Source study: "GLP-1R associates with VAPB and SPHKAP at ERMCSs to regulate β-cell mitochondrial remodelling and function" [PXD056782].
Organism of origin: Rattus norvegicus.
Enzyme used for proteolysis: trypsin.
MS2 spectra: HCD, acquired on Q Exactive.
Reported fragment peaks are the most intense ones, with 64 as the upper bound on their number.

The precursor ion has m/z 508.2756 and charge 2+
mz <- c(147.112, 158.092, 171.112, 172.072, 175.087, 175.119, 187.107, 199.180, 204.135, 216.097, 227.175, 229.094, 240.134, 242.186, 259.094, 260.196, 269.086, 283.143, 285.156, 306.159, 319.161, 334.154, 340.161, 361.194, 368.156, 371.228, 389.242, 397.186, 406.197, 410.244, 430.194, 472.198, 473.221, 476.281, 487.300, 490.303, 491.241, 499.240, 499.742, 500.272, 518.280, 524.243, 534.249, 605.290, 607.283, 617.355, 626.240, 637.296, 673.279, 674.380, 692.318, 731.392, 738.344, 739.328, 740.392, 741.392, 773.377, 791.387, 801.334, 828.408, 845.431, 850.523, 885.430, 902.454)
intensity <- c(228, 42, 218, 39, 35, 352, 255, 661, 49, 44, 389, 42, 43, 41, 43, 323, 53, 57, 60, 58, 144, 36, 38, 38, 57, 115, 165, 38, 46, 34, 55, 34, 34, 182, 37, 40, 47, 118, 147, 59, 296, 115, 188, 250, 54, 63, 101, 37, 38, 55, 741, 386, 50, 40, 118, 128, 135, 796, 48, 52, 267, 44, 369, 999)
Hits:
  IGNGGVEEIK (very strong)
Modified residues: none; Calculated mass: 1014.5346 Da; Backbone bonds with an ion: 8 of 9; Order taken from the database: none
Fragment ions:
ion	m/z
y1	147.112
y2	260.196
y3	389.242
y4	518.280
y5	617.355
y7	731.392
y8	845.431
y9	902.454
b2	171.112
b3	285.156
y2-H2O	242.186
y3-H2O	371.228
y4-H2O	500.272
y8-NH3	828.408
y9-NH3	885.430
b8-H2O	738.344
b8-NH3	739.328
internal GNG	229.094